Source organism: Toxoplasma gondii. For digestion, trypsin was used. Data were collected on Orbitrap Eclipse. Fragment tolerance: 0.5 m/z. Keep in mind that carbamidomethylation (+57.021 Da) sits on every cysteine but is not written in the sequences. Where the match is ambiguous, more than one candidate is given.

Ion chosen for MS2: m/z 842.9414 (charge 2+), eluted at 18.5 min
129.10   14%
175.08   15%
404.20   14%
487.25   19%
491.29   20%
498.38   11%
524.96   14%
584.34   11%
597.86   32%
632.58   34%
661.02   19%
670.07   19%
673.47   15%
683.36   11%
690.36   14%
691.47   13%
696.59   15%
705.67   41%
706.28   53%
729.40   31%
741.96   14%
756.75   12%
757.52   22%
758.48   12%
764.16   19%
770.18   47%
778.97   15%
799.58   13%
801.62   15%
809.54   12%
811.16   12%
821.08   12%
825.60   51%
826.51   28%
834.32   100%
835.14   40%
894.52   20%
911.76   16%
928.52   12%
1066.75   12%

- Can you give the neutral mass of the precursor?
  Taking the proton mass 1.00728 off the m/z and then multiplying by 2 gives 1683.868 Da.

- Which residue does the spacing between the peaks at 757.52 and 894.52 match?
  Subtraction gives 137.00, which matches the residue mass of histidine (H) (137.06).

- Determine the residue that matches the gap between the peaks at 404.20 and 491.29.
  The gap equals 87.09 and corresponds to serine (S), which has a residue mass of 87.03.

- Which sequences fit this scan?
  RPLFSGVHTAQSGAEK
Certainty: 0.99

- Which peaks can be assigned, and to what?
  a1 or y1-H2O (129.10), y4 (404.20), y5 (491.29), b9++ (498.38), b5-NH3 (584.34), b11++ (597.86), b13++ (670.07), y7 (690.36), b14++ (705.67), a7 (729.40), b7 (757.52), b7 M+1 (758.48), b15++ (770.18), prec-H2O++ (834.32), b8 (894.52), y9 (928.52), b10 (1066.75)

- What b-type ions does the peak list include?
  b7, b8, b9, b10, b11, b13, b14 and b15.